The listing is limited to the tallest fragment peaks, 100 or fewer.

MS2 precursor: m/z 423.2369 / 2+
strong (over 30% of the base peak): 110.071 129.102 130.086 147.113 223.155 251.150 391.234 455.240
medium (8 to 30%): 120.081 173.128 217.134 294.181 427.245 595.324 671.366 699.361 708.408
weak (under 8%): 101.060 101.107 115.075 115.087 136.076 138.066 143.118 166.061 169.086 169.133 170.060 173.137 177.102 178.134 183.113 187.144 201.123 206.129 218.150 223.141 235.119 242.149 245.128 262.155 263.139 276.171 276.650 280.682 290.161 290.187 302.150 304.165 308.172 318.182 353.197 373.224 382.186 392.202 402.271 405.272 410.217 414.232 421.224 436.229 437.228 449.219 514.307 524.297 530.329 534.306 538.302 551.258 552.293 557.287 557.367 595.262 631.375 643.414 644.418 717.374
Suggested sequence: HLGFPFK 0.99
Formula: C43H60N10O8; Calculated monoisotopic mass: 844.4596 Da; Intensity explained: 86%; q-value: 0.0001; Taxon: Streptomyces albidoflavus; Precursor neutral mass: 844.459 Da; Order taken from the database: none
Annotated peaks:
101.11	K immonium
110.07	H immonium
120.08	F immonium
129.10	y1-H2O
130.09	y1-NH3
147.11	y1
217.13	int(FP-CO)
223.16	a2
245.13	int(FP)
251.15	b2
276.17	y2-H2O
276.65	b5^2+
290.16	b3-H2O
294.18	y2
302.15	int(GFP)
308.17	b3
318.18	int(LGF)
373.22	y3-H2O
391.23	y3
414.23	prec-H2O^2+
427.25	a4
437.23	b4-H2O
449.22	int(GFPF)
455.24	b4
524.30	a5
538.30	y4
552.29	b5
595.32	y5
671.37	a6
699.36	b6
708.41	y6

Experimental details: For digestion, trypsin was used. For these measurements the instrument was Orbitrap Exploris 480 and fragmentation was done by HCD.